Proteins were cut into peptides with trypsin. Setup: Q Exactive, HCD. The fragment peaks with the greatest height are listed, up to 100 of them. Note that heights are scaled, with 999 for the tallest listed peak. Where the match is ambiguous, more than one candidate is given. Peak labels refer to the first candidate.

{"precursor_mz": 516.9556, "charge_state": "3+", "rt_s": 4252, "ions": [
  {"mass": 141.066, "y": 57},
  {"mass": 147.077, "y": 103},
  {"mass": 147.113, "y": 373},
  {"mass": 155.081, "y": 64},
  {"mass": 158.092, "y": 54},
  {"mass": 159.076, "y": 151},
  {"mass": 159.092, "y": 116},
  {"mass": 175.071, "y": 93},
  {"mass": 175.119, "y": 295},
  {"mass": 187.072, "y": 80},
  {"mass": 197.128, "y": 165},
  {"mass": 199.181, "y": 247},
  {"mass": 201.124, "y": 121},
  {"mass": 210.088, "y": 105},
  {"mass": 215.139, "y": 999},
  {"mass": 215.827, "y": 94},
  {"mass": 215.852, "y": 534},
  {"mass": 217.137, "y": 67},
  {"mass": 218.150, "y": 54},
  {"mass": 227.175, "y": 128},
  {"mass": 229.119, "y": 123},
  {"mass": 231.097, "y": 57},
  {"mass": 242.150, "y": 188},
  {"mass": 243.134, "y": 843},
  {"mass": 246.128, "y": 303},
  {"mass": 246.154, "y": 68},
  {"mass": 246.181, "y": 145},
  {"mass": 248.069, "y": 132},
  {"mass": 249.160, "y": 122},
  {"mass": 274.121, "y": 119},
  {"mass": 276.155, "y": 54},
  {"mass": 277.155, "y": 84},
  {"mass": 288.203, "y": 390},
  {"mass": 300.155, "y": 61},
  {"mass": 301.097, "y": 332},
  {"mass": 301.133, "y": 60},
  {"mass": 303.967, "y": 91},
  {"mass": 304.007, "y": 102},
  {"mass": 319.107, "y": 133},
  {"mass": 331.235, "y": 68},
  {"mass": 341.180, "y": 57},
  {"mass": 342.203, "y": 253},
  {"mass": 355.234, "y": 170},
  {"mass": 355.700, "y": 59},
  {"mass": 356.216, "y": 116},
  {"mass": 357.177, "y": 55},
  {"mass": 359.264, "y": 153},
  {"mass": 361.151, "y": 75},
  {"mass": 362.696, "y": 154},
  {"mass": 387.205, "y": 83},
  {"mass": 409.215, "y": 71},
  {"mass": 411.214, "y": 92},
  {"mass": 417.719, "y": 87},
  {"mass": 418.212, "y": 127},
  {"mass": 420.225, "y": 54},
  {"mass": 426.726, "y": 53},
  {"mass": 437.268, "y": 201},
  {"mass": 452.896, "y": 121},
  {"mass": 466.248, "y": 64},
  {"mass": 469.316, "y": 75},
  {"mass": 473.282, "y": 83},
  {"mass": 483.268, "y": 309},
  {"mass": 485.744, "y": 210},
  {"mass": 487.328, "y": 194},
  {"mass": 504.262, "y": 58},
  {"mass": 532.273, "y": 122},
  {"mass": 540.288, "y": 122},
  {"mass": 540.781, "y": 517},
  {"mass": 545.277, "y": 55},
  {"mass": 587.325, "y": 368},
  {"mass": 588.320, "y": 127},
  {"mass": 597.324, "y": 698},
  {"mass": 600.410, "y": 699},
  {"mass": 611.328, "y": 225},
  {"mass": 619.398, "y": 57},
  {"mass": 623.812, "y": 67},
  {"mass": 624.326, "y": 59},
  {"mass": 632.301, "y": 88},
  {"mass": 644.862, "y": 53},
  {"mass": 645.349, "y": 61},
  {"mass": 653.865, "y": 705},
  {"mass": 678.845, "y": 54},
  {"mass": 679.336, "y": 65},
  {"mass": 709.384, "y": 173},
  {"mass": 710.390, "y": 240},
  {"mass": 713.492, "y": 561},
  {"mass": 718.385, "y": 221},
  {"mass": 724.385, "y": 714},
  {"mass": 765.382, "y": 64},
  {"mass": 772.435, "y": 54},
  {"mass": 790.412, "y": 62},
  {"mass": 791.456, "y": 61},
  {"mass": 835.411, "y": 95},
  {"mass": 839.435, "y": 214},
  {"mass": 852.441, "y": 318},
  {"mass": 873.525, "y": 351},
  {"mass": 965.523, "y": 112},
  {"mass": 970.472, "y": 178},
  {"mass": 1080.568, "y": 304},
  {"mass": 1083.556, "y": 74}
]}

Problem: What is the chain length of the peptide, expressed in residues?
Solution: Length: 13 residues.

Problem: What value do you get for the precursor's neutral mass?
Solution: Neutral mass = 3 × (m/z − 1.00728) = 1547.845 Da.

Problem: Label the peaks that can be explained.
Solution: a2 = 215.139, b2 = 243.134, y6 = 724.385, y11++ = 653.865, y10++ = 597.324, y9++ = 540.781, y5 = 587.325, y7 = 852.441, y8++ = 483.268, y1 = 175.119, int(ILD) = 342.203, int(IL-CO) = 199.181, y12++ = 718.385, int(LQ) = 242.150, y12-H2O++ = 709.384, y6++ = 362.696, int(IL) = 227.175, y10-H2O++ = 588.320, y7-NH3++ = 418.212, int(LD) = 229.119, y9-NH3++ = 532.273, int(LD-CO) = 201.124, b3 = 356.216, y8 = 965.523, y7-NH3 = 835.411, y4 = 473.282, y2 = 246.154, y11-NH3++ = 645.349, int(DLQ) = 357.177, y1-NH3 = 158.092, y11-H2O++ = 644.862, y7++ = 426.726

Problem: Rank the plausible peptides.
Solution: {"LEILDLQHNNLAR": "firm"}
Likely co-fragmented peptide: ASC[Carbamidomethyl]ILQLVK (2+), giving y1 = 147.113, b2 = 159.076, y2 = 246.181, b3 = 319.107, y3 = 359.264, y4 = 487.328, b5 = 545.277, y5 = 600.410, y6 = 713.492, y7 = 873.525